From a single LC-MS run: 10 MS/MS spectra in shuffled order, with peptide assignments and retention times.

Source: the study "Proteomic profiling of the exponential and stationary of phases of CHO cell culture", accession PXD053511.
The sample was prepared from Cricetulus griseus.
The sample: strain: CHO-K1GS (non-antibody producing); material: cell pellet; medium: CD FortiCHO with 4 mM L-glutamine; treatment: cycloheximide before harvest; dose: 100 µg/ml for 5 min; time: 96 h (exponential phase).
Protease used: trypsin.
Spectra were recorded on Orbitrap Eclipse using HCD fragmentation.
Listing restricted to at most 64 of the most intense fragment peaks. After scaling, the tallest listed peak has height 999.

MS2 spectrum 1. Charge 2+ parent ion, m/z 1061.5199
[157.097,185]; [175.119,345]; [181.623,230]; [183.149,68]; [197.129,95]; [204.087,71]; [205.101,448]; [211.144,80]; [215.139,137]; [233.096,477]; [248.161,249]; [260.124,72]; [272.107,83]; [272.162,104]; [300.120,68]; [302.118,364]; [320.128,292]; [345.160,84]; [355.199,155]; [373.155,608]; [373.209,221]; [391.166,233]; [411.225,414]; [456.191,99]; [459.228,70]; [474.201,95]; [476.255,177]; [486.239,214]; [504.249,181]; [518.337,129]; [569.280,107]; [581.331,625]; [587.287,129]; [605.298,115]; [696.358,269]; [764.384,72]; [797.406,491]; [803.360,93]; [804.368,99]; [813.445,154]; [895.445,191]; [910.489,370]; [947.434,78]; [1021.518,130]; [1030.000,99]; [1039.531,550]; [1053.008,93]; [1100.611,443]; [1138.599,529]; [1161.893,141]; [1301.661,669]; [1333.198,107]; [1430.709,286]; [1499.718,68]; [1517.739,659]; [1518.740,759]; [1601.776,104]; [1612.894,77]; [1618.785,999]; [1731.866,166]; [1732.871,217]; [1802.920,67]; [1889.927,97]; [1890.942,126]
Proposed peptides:
  TMSALTSEYVELTDGLYTK 0.99
Marked peaks:
int. LT-H2O 197.129
a2 205.101
int. LT 215.139
b2 233.096
y2 248.161
int. SAL 272.162
b3-H2O 302.118
b3 320.128
b4-H2O 373.155
int. SALT 373.209
b4 391.166
y3 411.225
a5 476.255
b5-H2O 486.239
b5 504.249
y5 581.331
b6-H2O 587.287
b6 605.298
y6 696.358
y7 797.406
b8-H2O 803.360
y8 910.489
y9-H2O 1021.518
y9 1039.531
precursor-NH3²⁺ 1053.008
y10 1138.599
y11 1301.661
y12 1430.709
y13-H2O 1499.718
y13 1517.739
y13 13C 1518.740
y14 1618.785
y15 1731.866
y15 13C 1732.871
y16 1802.920
y17 1889.927
y17 13C 1890.942
Eluted at 96.6 min

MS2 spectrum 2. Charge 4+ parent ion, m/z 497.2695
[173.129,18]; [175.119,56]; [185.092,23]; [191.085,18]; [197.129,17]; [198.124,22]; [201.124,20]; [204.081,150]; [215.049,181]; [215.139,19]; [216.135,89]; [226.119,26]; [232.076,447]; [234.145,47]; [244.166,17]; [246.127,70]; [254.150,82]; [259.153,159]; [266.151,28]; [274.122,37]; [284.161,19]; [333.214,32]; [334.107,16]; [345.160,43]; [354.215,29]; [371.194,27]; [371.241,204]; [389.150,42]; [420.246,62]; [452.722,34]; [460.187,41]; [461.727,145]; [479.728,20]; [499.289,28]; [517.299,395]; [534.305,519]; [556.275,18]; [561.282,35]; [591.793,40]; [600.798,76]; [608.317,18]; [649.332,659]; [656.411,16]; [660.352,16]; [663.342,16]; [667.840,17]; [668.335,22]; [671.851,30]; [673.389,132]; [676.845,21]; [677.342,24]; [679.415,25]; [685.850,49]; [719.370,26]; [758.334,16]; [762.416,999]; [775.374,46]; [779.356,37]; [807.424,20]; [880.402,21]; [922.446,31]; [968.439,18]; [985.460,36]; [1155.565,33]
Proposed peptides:
  SKPQDSDKLNSLGVPSVSK 0.99
Marked peaks:
b2-H2O 198.124
b2 216.135
y2 234.145
int. GVP 254.150
y5²⁺ 259.153
int. VPS-H2O 266.151
int. VPS 284.161
y3 333.214
int. KPQ 354.215
int. PSVS 371.194
y4 420.246
y5-H2O 499.289
y5 517.299
b5 556.275
b11-H2O²⁺ 591.793
b11²⁺ 600.798
y7 673.389
b13-H2O²⁺ 676.845
b13-NH3²⁺ 677.342
b13²⁺ 685.850
b7 758.334
Likely also present: AC(+57.02)LDYPVR (2+, m/z 497.25): y1 175.119, b2 232.076, b3 345.160, y3 371.241, b4 460.187, y4 534.305, y5 649.332, y6 762.416, y7 922.446
Eluted at 39.7 min

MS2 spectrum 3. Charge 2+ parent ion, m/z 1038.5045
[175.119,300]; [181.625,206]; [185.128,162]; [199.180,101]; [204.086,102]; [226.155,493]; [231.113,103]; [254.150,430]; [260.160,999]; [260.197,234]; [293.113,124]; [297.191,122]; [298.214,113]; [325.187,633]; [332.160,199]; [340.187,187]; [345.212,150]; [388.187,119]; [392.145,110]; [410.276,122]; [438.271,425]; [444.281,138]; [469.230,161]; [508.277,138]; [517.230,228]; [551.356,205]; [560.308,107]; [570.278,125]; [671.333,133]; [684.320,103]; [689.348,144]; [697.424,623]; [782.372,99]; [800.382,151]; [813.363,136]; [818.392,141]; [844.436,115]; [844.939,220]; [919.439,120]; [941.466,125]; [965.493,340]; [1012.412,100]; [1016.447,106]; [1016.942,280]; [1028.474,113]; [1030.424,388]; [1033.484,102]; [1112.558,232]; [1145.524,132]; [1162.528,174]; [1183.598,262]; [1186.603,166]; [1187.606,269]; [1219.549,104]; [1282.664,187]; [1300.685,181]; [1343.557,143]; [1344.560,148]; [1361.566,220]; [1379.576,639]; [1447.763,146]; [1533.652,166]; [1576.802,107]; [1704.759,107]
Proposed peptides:
  FTTPIEETGGEGC(+57.02)PGVALIQ 0.99
Marked peaks:
b2-H2O 231.113
int. PGV 254.150
y2 260.160
int. ALI 298.214
int. PGVA 325.187
b3-H2O 332.160
int. PIE 340.187
int. PGVAL 438.271
y4 444.281
int. PIEE 469.230
int. PGVALI 551.356
b5 560.308
int. PIEET 570.278
b6-H2O 671.333
b6 689.348
y7 697.424
b7-H2O 800.382
b7 818.392
b8 919.439
b10 1033.484
b11 1162.528
b12 1219.549
b13-H2O 1361.566
b13 1379.576
b15 1533.652
Eluted at 94.0 min

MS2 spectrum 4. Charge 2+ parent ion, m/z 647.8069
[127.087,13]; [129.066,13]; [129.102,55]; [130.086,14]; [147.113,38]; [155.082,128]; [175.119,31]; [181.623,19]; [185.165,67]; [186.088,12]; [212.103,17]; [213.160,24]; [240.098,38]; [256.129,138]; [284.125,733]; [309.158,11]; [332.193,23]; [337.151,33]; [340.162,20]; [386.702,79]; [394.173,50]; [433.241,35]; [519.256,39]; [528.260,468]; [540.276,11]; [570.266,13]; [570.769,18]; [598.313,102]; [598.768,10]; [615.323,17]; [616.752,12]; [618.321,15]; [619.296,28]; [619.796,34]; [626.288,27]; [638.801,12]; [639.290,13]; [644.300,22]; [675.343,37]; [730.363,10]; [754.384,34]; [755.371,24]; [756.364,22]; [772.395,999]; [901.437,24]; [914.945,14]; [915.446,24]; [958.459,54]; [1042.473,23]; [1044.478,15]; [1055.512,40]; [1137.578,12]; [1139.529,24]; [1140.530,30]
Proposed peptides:
  (-17.03)-QQPGEPGGQTGQK 0.99
Marked peaks:
int. PG-CO 127.087
y1-H2O 129.102
y1-NH3 130.086
y1 147.113
int. PG 155.082
int. GQ 186.088
a2 212.103
b2 240.098
int. PGE 284.125
a3 309.158
y3 332.193
b3 337.151
int. PGGQ 340.162
y8²⁺ 386.702
b4 394.173
y4 433.241
y11-H2O²⁺ 519.256
y11²⁺ 528.260
y6 618.321
precursor-H2O²⁺ 638.801
precursor-NH3²⁺ 639.290
y7 675.343
y8-H2O 754.384
y8-NH3 755.371
y8 772.395
y9 901.437
y10 958.459
y11 1055.512
Eluted at 23.2 min

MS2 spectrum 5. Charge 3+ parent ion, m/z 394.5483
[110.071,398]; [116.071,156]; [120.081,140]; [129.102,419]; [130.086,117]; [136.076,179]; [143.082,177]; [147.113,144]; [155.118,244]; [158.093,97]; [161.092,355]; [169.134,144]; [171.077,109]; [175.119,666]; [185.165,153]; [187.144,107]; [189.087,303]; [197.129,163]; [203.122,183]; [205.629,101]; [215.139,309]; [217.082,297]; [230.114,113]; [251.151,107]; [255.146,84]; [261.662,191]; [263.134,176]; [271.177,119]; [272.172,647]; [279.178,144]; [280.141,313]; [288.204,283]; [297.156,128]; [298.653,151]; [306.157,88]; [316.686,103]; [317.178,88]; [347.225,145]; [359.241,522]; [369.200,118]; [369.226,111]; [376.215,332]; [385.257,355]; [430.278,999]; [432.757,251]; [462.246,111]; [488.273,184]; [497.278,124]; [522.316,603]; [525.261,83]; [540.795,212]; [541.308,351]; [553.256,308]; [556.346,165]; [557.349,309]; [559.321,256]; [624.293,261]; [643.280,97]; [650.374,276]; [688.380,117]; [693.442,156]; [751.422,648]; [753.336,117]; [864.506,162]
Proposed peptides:
  TSEITQHLPR 0.99
Marked peaks:
immonium H 110.071
y1-NH3 158.093
a2 161.092
b2-H2O 171.077
y1 175.119
int. IT-CO 187.144
b2 189.087
int. IT-H2O 197.129
int. IT 215.139
int. SE 217.082
int. TQ 230.114
int. HL 251.151
y2-NH3 255.146
y4²⁺ 261.662
y2 272.172
y5-NH3²⁺ 317.178
y6²⁺ 376.215
y3 385.257
y7²⁺ 432.757
y8-H2O²⁺ 488.273
y8²⁺ 497.278
y4 522.316
y9²⁺ 540.795
y5 650.374
y6 751.422
y7 864.506
Likely also present: AAHLC(+57.02)AEAALR (3+, m/z 394.87): b2 143.082, b3 280.141, y2 288.204, y3 359.241, y4 430.278, b5 553.256, y5 559.321, b6 624.293, b7 753.336
Eluted at 28.8 min

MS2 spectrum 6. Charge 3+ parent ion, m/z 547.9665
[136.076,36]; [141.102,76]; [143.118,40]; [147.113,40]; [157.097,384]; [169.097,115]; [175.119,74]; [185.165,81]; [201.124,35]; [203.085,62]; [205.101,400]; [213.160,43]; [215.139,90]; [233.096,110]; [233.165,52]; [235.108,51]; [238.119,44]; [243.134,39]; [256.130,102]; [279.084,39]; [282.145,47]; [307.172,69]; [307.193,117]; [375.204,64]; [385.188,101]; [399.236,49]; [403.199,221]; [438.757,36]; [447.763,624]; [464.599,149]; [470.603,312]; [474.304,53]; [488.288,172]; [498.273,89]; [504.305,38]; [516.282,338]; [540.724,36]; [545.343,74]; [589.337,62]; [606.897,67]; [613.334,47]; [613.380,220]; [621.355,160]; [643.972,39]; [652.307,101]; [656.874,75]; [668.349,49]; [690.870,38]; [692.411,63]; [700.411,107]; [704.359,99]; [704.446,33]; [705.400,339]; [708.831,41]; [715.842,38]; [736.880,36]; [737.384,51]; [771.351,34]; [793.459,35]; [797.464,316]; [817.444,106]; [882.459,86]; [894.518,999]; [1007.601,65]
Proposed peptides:
  TMPASFLPPSPVNKR 0.99
Marked peaks:
int. PA-CO 141.102
int. PA 169.097
y1 175.119
a2 205.101
b2 233.096
int. SF 235.108
int. PAS-H2O 238.119
int. PAS 256.130
int. PPS 282.145
y5²⁺ 307.193
y7²⁺ 399.236
int. PASF 403.199
y8-H2O²⁺ 438.757
y8²⁺ 447.763
y13³⁺ 470.603
y9²⁺ 504.305
int. PASFL 516.282
int. PASFLP 613.334
y5 613.380
y11²⁺ 621.355
y12²⁺ 656.874
y6 700.411
y13²⁺ 705.400
y7 797.464
y8 894.518
y9 1007.601
Likely also present: GDETFAVLSR (2+, m/z 547.78): y4 474.304, y5 545.343, y6 692.411, y7 793.459
Eluted at 57.1 min

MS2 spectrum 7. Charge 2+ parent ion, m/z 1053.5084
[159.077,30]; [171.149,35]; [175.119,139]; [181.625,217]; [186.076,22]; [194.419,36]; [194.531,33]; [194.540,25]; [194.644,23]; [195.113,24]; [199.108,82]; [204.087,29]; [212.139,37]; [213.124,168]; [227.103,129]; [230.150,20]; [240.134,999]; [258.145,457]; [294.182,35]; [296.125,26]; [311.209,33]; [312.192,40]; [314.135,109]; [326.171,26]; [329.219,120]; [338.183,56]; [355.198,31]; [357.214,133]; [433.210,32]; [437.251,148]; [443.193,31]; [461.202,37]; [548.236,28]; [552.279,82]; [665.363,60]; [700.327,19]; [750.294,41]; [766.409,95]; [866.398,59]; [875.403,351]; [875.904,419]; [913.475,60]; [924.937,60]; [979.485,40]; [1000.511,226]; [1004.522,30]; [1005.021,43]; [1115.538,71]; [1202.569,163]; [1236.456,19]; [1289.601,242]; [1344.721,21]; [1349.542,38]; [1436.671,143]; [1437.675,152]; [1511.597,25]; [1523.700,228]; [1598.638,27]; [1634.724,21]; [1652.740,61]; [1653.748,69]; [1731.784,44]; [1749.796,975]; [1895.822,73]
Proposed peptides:
  GTVVPESFSSDSFTLDVYR 0.99
Marked peaks:
b2 159.077
y1 175.119
int. PE-CO 199.108
int. PE 227.103
a3 230.150
b3-H2O 240.134
b3 258.145
int. PES-H2O 296.125
int. PES 314.135
int. VPE 326.171
a4 329.219
y2 338.183
b4 357.214
y3 437.251
int. PESF 461.202
int. PESFS 548.236
y4 552.279
y5 665.363
y6 766.409
y15-H2O²⁺ 866.398
y15²⁺ 875.403
y15²⁺ 13C 875.904
y7 913.475
y16²⁺ 924.937
y8 1000.511
y9 1115.538
y10 1202.569
y11 1289.601
y12 1436.671
y12 13C 1437.675
y13 1523.700
y14-H2O 1634.724
y14 1652.740
y14 13C 1653.748
y15-H2O 1731.784
y15 1749.796
Eluted at 91.5 min

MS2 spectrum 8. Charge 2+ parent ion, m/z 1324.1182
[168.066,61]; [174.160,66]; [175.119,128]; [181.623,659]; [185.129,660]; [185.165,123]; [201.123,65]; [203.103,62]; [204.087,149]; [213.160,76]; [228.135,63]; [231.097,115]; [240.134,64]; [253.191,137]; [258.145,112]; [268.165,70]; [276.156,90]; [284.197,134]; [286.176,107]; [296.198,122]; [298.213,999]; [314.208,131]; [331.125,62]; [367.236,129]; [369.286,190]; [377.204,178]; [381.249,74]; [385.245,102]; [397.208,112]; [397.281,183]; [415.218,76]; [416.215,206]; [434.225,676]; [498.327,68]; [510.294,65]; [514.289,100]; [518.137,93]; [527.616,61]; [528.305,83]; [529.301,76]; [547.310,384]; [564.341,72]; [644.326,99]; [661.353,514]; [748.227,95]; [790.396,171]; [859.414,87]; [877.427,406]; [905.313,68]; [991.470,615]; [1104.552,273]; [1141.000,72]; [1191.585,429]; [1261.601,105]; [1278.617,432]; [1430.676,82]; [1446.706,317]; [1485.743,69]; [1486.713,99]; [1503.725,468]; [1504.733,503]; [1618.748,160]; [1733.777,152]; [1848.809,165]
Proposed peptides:
  LALVTEGDDDDGPASSLNSENLGTEK 0.99
Marked peaks:
b2 185.129
int. LV-CO 185.165
int. VT 201.123
int. TE-CO 203.103
int. LV 213.160
int. LN 228.135
int. TE 231.097
y2-H2O 258.145
y2 276.156
int. ALV 284.197
int. LVT-H2O 296.198
b3 298.213
int. LVT 314.208
int. NSE 331.125
a4 369.286
y3 377.204
int. ALVT 385.245
b4 397.281
y4-H2O 416.215
y4 434.225
b5 498.327
y5-H2O 529.301
y5 547.310
y6-NH3 644.326
y6 661.353
y7 790.396
y8-H2O 859.414
y8 877.427
y9 991.470
y10 1104.552
y11 1191.585
y12-NH3 1261.601
y12 1278.617
y14 1446.706
y15-NH3 1486.713
y15 1503.725
y15 13C 1504.733
y16 1618.748
y17 1733.777
y18 1848.809
Eluted at 73.0 min

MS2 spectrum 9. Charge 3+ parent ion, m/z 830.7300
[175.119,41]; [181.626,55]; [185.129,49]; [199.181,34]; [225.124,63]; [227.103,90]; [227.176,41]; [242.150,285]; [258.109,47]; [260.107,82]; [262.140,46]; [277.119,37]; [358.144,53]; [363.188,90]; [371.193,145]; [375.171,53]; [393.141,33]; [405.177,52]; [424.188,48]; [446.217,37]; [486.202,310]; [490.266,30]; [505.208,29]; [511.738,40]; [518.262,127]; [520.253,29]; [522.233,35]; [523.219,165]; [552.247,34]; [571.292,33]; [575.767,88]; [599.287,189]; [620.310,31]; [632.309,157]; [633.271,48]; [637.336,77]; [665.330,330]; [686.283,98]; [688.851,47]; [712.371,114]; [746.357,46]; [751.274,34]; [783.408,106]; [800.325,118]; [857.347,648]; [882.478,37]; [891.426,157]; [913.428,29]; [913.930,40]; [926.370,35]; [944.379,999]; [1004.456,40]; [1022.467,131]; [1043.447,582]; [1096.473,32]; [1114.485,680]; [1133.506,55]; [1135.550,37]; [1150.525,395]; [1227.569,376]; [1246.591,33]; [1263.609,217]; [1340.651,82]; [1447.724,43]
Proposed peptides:
  LQEFFPEMQILAVSGNYC(+57.02)TDK 0.99
Marked peaks:
int. LA 185.129
int. IL-CO 199.181
b2-NH3 225.124
int. PE 227.103
int. IL 227.176
b2 242.150
int. QE 258.109
int. MQ 260.107
y2 262.140
int. EF 277.119
int. PEM 358.144
y3 363.188
b3 371.193
int. QEF 405.177
int. EFF 424.188
int. PEMQ 486.202
a4 490.266
y4-H2O 505.208
b4 518.262
y9²⁺ 522.233
y4 523.219
int. QEFF 552.247
int. PEMQI 599.287
a5 637.336
b5 665.330
y5 686.283
int. PEMQIL 712.371
y6 800.325
y7 857.347
b7 891.426
y16²⁺ 913.428
y16²⁺ 13C 913.930
y8-H2O 926.370
y8 944.379
b8-H2O 1004.456
b8 1022.467
y9 1043.447
y10-H2O 1096.473
y10 1114.485
b9-NH3 1133.506
b9 1150.525
y11 1227.569
b10-NH3 1246.591
b10 1263.609
y12 1340.651
b12 1447.724
Eluted at 106.9 min

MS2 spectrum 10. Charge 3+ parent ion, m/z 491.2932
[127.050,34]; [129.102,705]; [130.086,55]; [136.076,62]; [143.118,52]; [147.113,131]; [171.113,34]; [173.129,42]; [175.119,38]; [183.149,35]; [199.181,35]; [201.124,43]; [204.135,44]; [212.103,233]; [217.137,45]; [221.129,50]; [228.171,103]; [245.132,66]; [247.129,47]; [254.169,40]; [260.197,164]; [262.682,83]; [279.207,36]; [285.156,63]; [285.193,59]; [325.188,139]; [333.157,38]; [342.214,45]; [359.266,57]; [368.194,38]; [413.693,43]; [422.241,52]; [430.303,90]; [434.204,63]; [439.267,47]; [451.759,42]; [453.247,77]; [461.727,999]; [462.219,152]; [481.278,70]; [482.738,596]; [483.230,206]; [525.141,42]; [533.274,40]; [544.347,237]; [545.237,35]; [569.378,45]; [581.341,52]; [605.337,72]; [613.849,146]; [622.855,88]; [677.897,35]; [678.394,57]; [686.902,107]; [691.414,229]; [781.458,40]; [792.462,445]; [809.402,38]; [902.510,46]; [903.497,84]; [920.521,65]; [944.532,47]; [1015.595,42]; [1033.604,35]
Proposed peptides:
  VKPNLQTFNAVLK 0.98
Marked peaks:
y1-H2O 129.102
y1-NH3 130.086
y1 147.113
b2 228.171
y2 260.197
int. NAV 285.156
int. PNL 325.188
int. FNA 333.157
y3 359.266
b4-NH3 422.241
y4 430.303
int. TFNA 434.204
b4 439.267
y8-H2O²⁺ 451.759
int. PNLQ 453.247
y5 544.347
y11-H2O²⁺ 613.849
y11²⁺ 622.855
y12-H2O²⁺ 677.897
y12-NH3²⁺ 678.394
y12²⁺ 686.902
y6 691.414
b7 781.458
y7 792.462
y8-H2O 902.510
y8-NH3 903.497
y8 920.521
y9-H2O 1015.595
y9 1033.604
Eluted at 55.9 min